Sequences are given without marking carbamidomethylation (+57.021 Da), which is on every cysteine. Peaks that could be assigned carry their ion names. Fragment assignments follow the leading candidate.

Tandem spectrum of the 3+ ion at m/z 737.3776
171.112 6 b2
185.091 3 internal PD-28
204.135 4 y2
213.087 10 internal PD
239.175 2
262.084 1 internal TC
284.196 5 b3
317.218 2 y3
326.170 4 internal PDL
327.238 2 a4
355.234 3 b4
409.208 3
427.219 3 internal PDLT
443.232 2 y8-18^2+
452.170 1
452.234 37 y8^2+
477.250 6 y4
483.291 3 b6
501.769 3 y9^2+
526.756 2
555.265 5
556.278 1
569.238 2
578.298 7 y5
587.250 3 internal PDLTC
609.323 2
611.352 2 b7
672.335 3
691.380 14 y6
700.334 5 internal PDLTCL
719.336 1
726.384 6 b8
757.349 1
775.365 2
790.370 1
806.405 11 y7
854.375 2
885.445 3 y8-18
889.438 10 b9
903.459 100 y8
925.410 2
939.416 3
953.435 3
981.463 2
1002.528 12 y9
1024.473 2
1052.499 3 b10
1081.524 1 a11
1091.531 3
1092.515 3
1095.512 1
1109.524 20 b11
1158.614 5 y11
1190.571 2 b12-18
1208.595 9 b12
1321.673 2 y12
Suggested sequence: VALAGAQDYYGVVPDLTCLGK, probability 99%
Modifications: only the fixed ones; Calculated mass: 2209.1089 Da; Mass error: +0.9 ppm; Share of listed intensity explained: 87%; From protein: Glutamate-1-semialdehyde 2,1-aminomutase (hemL, P23893); Protein positions: 245-265; Protein's organism: Escherichia coli

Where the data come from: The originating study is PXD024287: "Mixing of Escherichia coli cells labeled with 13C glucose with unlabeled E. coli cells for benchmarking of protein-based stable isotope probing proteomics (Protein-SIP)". Source species: Escherichia coli. Sample conditions: strain: K-12; material: cell pellet; medium: M9 minimal medium with glucose. Protease used: trypsin. How were the spectra acquired? On Q Exactive Plus, using HCD.